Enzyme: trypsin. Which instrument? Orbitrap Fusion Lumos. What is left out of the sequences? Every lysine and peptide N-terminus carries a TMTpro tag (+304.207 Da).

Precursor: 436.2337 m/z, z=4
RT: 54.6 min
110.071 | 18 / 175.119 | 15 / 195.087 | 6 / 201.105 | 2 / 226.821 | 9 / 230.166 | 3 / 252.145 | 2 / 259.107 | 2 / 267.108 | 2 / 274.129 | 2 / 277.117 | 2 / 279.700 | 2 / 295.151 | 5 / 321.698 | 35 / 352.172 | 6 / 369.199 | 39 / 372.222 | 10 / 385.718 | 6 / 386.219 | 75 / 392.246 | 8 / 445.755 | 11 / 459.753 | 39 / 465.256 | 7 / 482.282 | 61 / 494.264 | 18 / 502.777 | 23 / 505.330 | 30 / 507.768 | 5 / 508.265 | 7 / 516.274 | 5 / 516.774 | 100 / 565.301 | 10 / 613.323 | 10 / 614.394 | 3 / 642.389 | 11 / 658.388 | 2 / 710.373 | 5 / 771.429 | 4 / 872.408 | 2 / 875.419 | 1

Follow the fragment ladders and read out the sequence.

The precursor at m/z 436.2337 with charge 4+ has a neutral mass of 1740.906 Da.

y series, reading in from the C-terminus, initial value water plus a proton (19.018):
y1 175.119: +156.101 = R
y3 369.199: +194.080 = possibly G + H
y4 482.282: +113.083 = L/I
y5 613.323: +131.041 = M
y6 710.373: +97.050 = P
Remaining mass between the last y ion and MH+: 1031.54 = a stretch that the mass alone does not identify

The b ions, taken from the N-terminus, build up from a proton (1.007):
b1 392.246: +391.239 = S with the terminal +304.21
b2 505.330: +113.084 = L/I
b3 642.389: +137.059 = H
b4 771.429: +129.040 = E

Between the cleavages of b 771.429 and y 710.373, by the precursor mass: 261.12 = possibly F + N

Result: SLHE[261.12]PML[194.080]R, incomplete where a mass is shown. Mass does not tell L from I, so L stands for either.

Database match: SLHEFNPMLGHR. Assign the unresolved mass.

- FN: calculated 261.111, observed 261.12
- GH: calculated 194.080, observed 194.080
Calculated mass 1740.905 Da; observed 1740.906 Da.

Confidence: 0.99
Peak assignments:
516.77  b6²⁺
386.22  b4²⁺
482.28  y4
369.20  y3
459.75  b5²⁺
321.70  b3²⁺
505.33  b2
110.07  Imm-H
175.12  y1
642.39  b3
613.32  y5
565.30  b7²⁺
392.25  b1
508.27  b6-NH3²⁺
465.26  y4-NH3
195.09  GH internal
352.17  y3-NH3
295.15  y2-NH3
507.77  b6-H2O²⁺
710.37  y6
771.43  b4
614.39  a3
267.11  HE internal
259.11  EF-H2O internal
277.12  EF internal